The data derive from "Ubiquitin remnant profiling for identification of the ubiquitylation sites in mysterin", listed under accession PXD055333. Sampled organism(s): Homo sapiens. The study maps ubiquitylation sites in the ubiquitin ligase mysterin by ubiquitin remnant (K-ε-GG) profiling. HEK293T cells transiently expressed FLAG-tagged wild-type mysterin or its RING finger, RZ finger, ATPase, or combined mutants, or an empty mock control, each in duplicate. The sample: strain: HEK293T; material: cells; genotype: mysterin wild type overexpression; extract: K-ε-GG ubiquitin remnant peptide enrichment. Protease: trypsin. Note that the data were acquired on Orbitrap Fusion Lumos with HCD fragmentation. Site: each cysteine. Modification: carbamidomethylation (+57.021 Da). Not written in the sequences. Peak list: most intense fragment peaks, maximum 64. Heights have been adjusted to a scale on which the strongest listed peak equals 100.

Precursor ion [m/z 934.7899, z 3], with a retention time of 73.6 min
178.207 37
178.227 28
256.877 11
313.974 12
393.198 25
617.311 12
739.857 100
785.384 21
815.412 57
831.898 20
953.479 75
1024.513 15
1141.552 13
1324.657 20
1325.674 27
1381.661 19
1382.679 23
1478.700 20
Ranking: {"AK[GG]AAEMVPDLPSPPMEAPAPASNPSGR": "strong"}
Formula: C119H192N34O40S2
Calculated monoisotopic mass: 2801.3476 Da
Error: +0.1 ppm
Share of listed intensity explained: 72%
Protein: TOM1-like protein 2 (TOM1L2, Q6ZVM7)
Residues: 468-494
Protein's organism: Homo sapiens
Observed mass: 2801.348 Da
Fragment assignments: 617.311 (y6), 785.384 (y8), 393.198 (y8++), 953.479 (y10), 1024.513 (y11), 1381.661 (y14), 1478.700 (y15), 739.857 (y15++), 831.898 (y17++), 815.412 (b7), 1324.657 (b12)